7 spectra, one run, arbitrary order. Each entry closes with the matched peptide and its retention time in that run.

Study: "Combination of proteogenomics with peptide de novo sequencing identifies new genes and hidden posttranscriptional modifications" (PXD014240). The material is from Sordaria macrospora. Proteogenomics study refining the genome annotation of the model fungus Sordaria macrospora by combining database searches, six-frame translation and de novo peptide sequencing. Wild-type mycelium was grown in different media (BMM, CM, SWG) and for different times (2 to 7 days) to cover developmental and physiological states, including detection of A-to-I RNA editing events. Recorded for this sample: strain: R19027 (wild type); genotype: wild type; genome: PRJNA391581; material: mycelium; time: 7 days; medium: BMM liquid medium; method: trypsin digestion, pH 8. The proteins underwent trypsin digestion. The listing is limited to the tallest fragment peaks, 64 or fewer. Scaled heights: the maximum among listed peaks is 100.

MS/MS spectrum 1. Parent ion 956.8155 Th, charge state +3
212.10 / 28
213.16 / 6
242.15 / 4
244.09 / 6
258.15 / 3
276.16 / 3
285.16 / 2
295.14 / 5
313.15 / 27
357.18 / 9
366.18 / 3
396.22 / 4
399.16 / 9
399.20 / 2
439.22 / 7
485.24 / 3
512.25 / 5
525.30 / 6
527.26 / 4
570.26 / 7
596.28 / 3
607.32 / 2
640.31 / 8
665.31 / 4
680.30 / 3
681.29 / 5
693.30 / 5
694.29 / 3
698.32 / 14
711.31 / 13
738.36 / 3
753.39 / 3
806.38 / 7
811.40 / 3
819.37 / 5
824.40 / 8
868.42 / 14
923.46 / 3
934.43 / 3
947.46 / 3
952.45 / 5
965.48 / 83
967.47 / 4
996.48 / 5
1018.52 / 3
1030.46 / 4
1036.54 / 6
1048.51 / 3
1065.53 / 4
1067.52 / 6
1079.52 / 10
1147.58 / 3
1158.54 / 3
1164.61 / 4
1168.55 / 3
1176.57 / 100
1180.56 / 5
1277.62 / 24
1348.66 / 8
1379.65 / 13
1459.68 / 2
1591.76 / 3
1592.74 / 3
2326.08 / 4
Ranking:
1. VLPNTPWDIQLDQATPNPGIQMYEK (confident, 99%)
Identified fragments:
| m/z | ion |
|---|---|
| 212.10 | PN internal |
| 213.16 | b2 |
| 242.15 | IQ internal |
| 244.09 | DQ internal |
| 258.15 | y2-H2O |
| 276.16 | y2 |
| 295.14 | PNT-H2O internal |
| 313.15 | PNT internal |
| 357.18 | DIQ internal |
| 366.18 | PNPG internal |
| 396.22 | PGIQ internal |
| 399.16 | PWD internal |
| 439.22 | y3 |
| 485.24 | QLDQ internal |
| 512.25 | PWDI internal |
| 525.30 | b5 |
| 527.26 | PGIQM internal |
| 570.26 | y4 |
| 596.28 | PNTPW internal |
| 607.32 | PNPGIQ internal |
| 640.31 | PWDIQ internal |
| 680.30 | y5-H2O |
| 681.29 | y5-NH3 |
| 698.32 | y5 |
| 711.31 | PNTPWD internal |
| 753.39 | PWDIQL internal |
| 811.40 | y6 |
| 868.42 | y7 |
| 923.46 | b8 |
| 947.46 | y8-H2O |
| 965.48 | y8 |
| 1018.52 | b9-H2O |
| 1036.54 | b9 |
| 1079.52 | y9 |
| 1147.58 | b10-NH3 |
| 1158.54 | y10-H2O |
| 1164.61 | b10 |
| 1176.57 | y10 |
| 1277.62 | y11 |
| 1348.66 | y12 |
| 1459.68 | y13-NH3 |
| 1591.76 | y14 |
| 2326.08 | y20-H2O |
RT (min): 87.1

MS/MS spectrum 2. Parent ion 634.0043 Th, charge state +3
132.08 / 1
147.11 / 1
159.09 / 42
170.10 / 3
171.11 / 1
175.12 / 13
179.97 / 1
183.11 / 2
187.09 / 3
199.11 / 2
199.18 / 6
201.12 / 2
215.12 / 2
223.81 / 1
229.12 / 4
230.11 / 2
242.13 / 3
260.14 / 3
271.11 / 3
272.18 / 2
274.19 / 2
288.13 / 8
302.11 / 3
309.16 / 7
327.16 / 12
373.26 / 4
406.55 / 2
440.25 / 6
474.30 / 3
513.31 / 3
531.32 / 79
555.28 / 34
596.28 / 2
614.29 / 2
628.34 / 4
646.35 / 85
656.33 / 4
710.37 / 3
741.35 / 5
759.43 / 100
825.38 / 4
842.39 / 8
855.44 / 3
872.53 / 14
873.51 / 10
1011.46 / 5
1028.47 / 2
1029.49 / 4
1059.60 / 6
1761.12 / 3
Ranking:
1. WTPTQLDWIIDGTVVR (confident, 99%)
Identified fragments:
| m/z | ion |
|---|---|
| 159.09 | imm. W |
| 171.11 | TP-CO internal |
| 175.12 | y1 |
| 183.11 | TV-H2O internal |
| 199.11 | TP internal |
| 201.12 | TV internal |
| 229.12 | LD internal |
| 230.11 | TQ internal |
| 260.14 | a2 |
| 274.19 | y2 |
| 288.13 | b2 |
| 302.11 | DW internal |
| 309.16 | PTQ-H2O internal |
| 327.16 | PTQ internal |
| 373.26 | y3 |
| 440.25 | PTQL internal |
| 474.30 | y4 |
| 513.31 | y5-H2O |
| 531.32 | y5 |
| 555.28 | PTQLD internal |
| 596.28 | b5-H2O |
| 614.29 | b5 |
| 646.35 | y6 |
| 759.43 | y7 |
| 825.38 | b7-NH3 |
| 842.39 | b7 |
| 872.53 | y8 |
| 1011.46 | b8-NH3 |
| 1028.47 | b8 |
RT (min): 95.8

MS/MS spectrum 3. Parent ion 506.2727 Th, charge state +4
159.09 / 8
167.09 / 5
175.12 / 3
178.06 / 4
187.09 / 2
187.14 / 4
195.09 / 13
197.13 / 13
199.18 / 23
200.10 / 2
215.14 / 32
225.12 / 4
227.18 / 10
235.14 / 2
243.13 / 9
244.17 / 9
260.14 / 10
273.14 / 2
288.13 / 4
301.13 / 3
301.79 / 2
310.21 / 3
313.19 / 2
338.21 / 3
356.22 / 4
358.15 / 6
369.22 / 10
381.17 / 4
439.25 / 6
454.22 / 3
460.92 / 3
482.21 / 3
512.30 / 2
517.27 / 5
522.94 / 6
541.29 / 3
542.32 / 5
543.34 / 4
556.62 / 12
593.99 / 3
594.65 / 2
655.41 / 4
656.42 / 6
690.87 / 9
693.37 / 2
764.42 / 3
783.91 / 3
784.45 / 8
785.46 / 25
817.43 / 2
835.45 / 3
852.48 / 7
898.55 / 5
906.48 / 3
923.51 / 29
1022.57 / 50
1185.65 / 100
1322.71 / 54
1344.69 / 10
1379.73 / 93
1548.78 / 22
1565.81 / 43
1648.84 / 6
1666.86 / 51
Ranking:
1. ELITWGHYVAAANARPPR (confident, 99%)
Identified fragments:
| m/z | ion |
|---|---|
| 159.09 | imm. W |
| 167.09 | GH-CO internal |
| 175.12 | y1 |
| 195.09 | GH internal |
| 199.18 | LI-CO internal |
| 215.14 | a2 |
| 225.12 | b2-H2O |
| 227.18 | LI internal |
| 243.13 | b2 |
| 260.14 | TW-CO internal |
| 273.14 | HY-CO internal |
| 288.13 | TW internal |
| 301.13 | HY internal |
| 313.19 | VAAA internal |
| 338.21 | b3-H2O |
| 356.22 | b3 |
| 358.15 | GHY internal |
| 369.22 | y3 |
| 381.17 | WGH internal |
| 439.25 | b4-H2O |
| 482.21 | TWGH internal |
| 593.99 | y16^3 |
| 693.37 | y6-NH3 |
| 764.42 | y7-NH3 |
| 835.45 | y8-NH3 |
| 852.48 | y8 |
| 906.48 | y9-NH3 |
| 923.51 | y9 |
| 1185.65 | y11 |
| 1322.71 | y12 |
| 1379.73 | y13 |
| 1548.78 | y14-NH3 |
| 1565.81 | y14 |
| 1648.84 | y15-H2O |
| 1666.86 | y15 |
RT (min): 46.6

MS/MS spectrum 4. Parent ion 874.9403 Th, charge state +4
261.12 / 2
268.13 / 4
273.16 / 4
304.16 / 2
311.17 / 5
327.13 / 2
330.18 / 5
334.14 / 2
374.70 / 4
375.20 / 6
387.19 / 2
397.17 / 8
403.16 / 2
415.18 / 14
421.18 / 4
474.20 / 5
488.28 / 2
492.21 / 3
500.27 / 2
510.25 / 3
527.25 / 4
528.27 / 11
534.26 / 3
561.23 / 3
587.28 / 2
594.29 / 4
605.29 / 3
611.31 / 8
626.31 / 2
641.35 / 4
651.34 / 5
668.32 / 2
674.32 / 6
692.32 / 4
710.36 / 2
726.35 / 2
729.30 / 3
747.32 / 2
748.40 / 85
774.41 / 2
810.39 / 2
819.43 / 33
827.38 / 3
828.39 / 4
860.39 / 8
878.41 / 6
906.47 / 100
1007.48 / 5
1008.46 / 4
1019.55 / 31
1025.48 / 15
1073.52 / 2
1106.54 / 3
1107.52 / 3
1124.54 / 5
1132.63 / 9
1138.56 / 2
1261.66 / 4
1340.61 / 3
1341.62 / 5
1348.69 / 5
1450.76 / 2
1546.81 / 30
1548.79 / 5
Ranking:
1. ISFADASWFVTDPNVGSGVPTSELISAPYLAER (confident, 99%)
Identified fragments:
| m/z | ion |
|---|---|
| 261.12 | PY internal |
| 304.16 | y2 |
| 311.17 | PNV internal |
| 327.13 | DPN internal |
| 330.18 | b3-H2O |
| 374.70 | y6^2 |
| 375.20 | y3 |
| 415.18 | PTSE internal |
| 488.28 | y4 |
| 528.27 | PTSEL internal |
| 534.26 | b5 |
| 587.28 | b6-H2O |
| 605.29 | b6 |
| 641.35 | PTSELI internal |
| 651.34 | y5 |
| 674.32 | b7-H2O |
| 692.32 | b7 |
| 748.40 | y6 |
| 819.43 | y7 |
| 860.39 | b8-H2O |
| 878.41 | b8 |
| 906.47 | y8 |
| 1007.48 | b9-H2O |
| 1019.55 | y9 |
| 1025.48 | b9 |
| 1106.54 | b10-H2O |
| 1124.54 | b10 |
| 1132.63 | y10 |
| 1261.66 | y11 |
| 1340.61 | b12 |
| 1341.62 | b12 13C |
| 1348.69 | y12 |
| 1546.81 | y14 |
RT (min): 111.2

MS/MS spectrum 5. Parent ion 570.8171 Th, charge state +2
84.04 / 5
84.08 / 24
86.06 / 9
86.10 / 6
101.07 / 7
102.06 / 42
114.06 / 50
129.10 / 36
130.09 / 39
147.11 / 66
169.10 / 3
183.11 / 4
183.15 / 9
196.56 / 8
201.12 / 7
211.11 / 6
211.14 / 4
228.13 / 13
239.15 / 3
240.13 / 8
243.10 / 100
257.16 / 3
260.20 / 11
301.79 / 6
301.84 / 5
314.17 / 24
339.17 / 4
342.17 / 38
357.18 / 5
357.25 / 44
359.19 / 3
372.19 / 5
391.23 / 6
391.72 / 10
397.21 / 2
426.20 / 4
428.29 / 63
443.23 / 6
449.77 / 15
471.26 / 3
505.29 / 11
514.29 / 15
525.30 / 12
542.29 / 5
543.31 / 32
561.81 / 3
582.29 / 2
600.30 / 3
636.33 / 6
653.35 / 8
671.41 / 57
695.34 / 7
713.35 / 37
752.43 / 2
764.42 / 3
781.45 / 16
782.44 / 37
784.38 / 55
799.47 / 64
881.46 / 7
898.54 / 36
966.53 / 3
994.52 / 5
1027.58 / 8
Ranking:
1. (ac)-AEVQKDAPIK (confident, 99%)
Identified fragments:
| m/z | ion |
|---|---|
| 84.04 | imm. E-H2O |
| 84.08 | imm. K-NH3 |
| 86.06 | a1 |
| 86.10 | imm. L/I |
| 101.07 | imm. Q |
| 102.06 | imm. E |
| 114.06 | b1 |
| 129.10 | y1-H2O |
| 130.09 | y1-NH3 |
| 147.11 | y1 |
| 169.10 | AP internal |
| 183.15 | PI-CO internal |
| 211.14 | PI internal |
| 228.13 | VQ internal |
| 243.10 | b2 |
| 257.16 | QK internal |
| 260.20 | y2 |
| 314.17 | a3 |
| 342.17 | b3 |
| 357.18 | b6^2 |
| 357.25 | y3 |
| 372.19 | QKD internal |
| 391.23 | y7-H2O^2 |
| 391.72 | y7-NH3^2 |
| 397.21 | DAPI internal |
| 428.29 | y4 |
| 443.23 | QKDA internal |
| 449.77 | y8^2 |
| 471.26 | VQKD internal |
| 505.29 | y9-H2O^2 |
| 514.29 | y9^2 |
| 525.30 | y5-H2O |
| 543.31 | y5 |
| 561.81 | precursor-H2O^2 |
| 671.41 | y6 |
| 695.34 | b6-H2O |
| 713.35 | b6 |
| 781.45 | y7-H2O |
| 782.44 | y7-NH3 |
| 784.38 | b7 |
| 799.47 | y7 |
| 898.54 | y8 |
| 966.53 | a9 |
| 994.52 | b9 |
| 1027.58 | y9 |
RT (min): 24.3

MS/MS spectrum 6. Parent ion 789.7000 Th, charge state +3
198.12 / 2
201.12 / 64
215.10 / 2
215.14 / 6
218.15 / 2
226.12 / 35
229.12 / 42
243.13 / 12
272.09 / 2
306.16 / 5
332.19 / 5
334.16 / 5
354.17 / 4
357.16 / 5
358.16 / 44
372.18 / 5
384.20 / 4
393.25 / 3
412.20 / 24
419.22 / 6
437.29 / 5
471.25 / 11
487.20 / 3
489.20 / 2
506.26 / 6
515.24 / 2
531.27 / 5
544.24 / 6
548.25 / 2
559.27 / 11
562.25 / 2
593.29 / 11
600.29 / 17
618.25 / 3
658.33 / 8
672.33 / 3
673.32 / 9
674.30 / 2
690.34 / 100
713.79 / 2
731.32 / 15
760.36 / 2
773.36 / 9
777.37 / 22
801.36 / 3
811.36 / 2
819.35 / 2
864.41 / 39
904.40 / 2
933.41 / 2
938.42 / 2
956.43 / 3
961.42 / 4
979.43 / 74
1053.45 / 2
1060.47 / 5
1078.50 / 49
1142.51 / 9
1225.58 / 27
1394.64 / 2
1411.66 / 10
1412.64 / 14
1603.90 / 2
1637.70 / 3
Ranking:
1. DLELEMPQWFVDSSPSSSNAK (confident, 99%)
Identified fragments:
| m/z | ion |
|---|---|
| 198.12 | PQ-CO internal |
| 201.12 | a2 |
| 215.10 | VD internal |
| 215.14 | LE-CO internal |
| 218.15 | y2 |
| 226.12 | PQ internal |
| 229.12 | b2 |
| 243.13 | LE internal |
| 306.16 | WF-CO internal |
| 332.19 | y3 |
| 334.16 | WF internal |
| 354.17 | ELE-H2O internal |
| 357.16 | MPQ internal |
| 358.16 | b3 |
| 372.18 | ELE internal |
| 412.20 | PQW internal |
| 419.22 | y4 |
| 471.25 | b4 |
| 506.26 | y5 |
| 548.25 | WFVD internal |
| 559.27 | PQWF internal |
| 593.29 | y6 |
| 600.29 | b5 |
| 672.33 | y7-H2O |
| 673.32 | y7-NH3 |
| 690.34 | y7 |
| 731.32 | b6 |
| 760.36 | y8-NH3 |
| 773.36 | PQWFVD internal |
| 777.37 | y8 |
| 864.41 | y9 |
| 938.42 | b8-H2O |
| 956.43 | b8 |
| 961.42 | y10-H2O |
| 979.43 | y10 |
| 1060.47 | y11-H2O |
| 1078.50 | y11 |
| 1142.51 | b9 |
| 1225.58 | y12 |
| 1394.64 | y13-NH3 |
| 1411.66 | y13 |
RT (min): 93.4

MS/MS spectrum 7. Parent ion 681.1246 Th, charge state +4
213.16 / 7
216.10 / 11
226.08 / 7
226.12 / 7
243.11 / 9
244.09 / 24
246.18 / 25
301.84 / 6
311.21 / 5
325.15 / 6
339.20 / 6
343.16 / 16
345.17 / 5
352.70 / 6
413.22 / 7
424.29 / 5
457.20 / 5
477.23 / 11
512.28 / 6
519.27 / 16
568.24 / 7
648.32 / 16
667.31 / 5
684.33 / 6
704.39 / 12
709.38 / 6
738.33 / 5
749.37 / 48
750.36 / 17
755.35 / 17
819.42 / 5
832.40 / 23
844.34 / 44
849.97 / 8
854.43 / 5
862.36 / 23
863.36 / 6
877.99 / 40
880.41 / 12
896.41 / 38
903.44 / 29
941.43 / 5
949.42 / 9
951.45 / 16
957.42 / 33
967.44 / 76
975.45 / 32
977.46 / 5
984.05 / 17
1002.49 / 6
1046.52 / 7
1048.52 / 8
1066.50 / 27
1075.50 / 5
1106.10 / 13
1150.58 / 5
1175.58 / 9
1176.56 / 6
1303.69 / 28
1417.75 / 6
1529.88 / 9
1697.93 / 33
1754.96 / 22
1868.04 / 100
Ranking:
1. AVQNVNEVIGPALIKENIDVKDQSK (confident, 99%)
Identified fragments:
| m/z | ion |
|---|---|
| 226.12 | GPA internal |
| 325.15 | VNE-H2O internal |
| 339.20 | IGPA internal |
| 343.16 | VNE internal |
| 345.17 | y3-NH3 |
| 352.70 | y6^2 |
| 413.22 | b4 |
| 477.23 | y4 |
| 512.28 | b5 |
| 704.39 | y6 |
| 738.33 | b7-NH3 |
| 755.35 | b7 |
| 819.42 | y7 |
| 854.43 | b8 |
| 877.99 | y16^2 |
| 984.05 | y18^2 |
| 1175.58 | y10 |
| 1303.69 | y11 |
| 1529.88 | y13 |
| 1697.93 | y15 |
| 1754.96 | y16 |
| 1868.04 | y17 |
Probably mixed in: VLDM(ox)QDGSIVAM(ox)TETGDVK (3+, m/z 680.99): b2 213.16, y2 246.18, y5 519.27, y6 648.32, y7 749.37, b8 862.36, y9 967.44, b9 975.45, y10 1066.50
RT (min): 56.4